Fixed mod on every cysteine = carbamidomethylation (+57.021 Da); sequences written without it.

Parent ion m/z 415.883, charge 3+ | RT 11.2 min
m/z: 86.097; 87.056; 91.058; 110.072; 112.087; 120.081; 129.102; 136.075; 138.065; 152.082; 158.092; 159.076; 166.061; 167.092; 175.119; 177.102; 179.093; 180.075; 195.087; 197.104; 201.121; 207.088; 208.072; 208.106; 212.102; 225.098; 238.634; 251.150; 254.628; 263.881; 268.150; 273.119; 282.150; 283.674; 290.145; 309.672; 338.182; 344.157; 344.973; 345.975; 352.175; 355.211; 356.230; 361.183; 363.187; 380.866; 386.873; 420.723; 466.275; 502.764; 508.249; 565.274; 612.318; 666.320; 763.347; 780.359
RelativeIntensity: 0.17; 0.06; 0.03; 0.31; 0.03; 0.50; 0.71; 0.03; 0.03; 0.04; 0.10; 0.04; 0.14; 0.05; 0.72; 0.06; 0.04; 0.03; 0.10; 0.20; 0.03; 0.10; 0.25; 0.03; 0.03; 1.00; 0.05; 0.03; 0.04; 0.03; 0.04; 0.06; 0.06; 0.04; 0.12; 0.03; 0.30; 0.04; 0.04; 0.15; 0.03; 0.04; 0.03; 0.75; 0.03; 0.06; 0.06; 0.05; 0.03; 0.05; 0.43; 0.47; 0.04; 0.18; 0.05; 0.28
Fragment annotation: 175.119: y1+, 290.145: y2+, 361.183: y3+, 508.249: y4+, 254.628: y4++, 565.274: y5+, 666.320: y6+, 780.359: y7+, 386.873: y10+++, 225.098: b2+, 338.182: b3+, 466.275: b4+, 158.092: y1-NH3+, 273.119: y2-NH3+, 344.157: y3-NH3+, 502.764: y9-NH3++, 207.088: b2-H2O+, 282.150: b5-NH3++, 197.104: a2+, 159.076: int(TG), 251.150: int(HL), 356.230: int(LKN), 86.097: Imm-L/I, 87.056: Imm-N, 110.072: Imm-H, 112.087: Imm-R-NH3, 120.081: Imm-F
Sequence: SHLKNTGFADR, probability 99%
Mods: none
Intensity explained: 73%
Cleavages seen: 10 of 10
Observed mass: 1244.627 Da
Order not shown by the fragments: none

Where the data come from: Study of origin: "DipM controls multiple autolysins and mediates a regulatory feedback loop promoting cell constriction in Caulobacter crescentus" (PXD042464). Species sampled: Caulobacter vibrioides. The sample: strain: NA1000 derivative; material: cells; extract: anti-FLAG co-immunoprecipitation after formaldehyde crosslinking. The enzyme used for digestion was trypsin. Instrument: Q Exactive Plus (fragmentation by HCD).